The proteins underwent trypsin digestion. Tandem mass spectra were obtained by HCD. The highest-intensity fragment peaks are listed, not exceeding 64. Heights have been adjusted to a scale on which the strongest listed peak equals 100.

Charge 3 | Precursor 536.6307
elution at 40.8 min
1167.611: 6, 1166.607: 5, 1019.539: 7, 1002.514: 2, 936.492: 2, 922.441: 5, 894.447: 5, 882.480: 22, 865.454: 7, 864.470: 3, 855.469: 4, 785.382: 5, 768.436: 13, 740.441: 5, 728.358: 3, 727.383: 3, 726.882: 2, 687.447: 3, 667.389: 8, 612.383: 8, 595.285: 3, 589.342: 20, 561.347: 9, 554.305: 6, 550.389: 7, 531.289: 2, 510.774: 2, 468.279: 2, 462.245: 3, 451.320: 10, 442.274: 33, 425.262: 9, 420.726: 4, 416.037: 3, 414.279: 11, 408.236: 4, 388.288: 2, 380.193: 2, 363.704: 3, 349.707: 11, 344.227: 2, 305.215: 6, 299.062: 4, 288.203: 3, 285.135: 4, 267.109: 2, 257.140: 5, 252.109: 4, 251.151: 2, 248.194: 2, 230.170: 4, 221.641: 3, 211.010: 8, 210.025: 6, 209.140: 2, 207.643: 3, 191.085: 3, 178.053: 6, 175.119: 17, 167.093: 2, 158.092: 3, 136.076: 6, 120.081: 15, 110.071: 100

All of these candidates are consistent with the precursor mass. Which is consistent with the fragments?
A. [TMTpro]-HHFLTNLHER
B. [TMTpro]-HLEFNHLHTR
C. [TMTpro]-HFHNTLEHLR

Choice C, [TMTpro]-HFHNTLEHLR.

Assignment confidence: 99%
Ions assigned: 175.119 (y1); 288.203 (y2); 425.262 (y3); 554.305 (y4); 667.389 (y5); 768.436 (y6); 882.480 (y7); 1019.539 (y8); 1166.607 (y9); 442.274 (b1); 221.641 (b1++); 589.342 (b2); 363.704 (b3++); 420.726 (b4++); 158.092 (y1-NH3); 408.236 (y3-NH3); 864.470 (y7-H2O); 865.454 (y7-NH3); 1002.514 (y8-NH3); 462.245 (b5-H2O++); 414.279 (a1); 561.347 (a2); 251.151 (HL internal); 252.109 (HN internal); 257.140 (FH-CO internal); 267.109 (EH internal); 285.135 (FH internal); 380.193 (LEH internal); 110.071 (H immonium); 120.081 (F immonium); 305.215 (whole tag); 1167.611 (y9 isotope)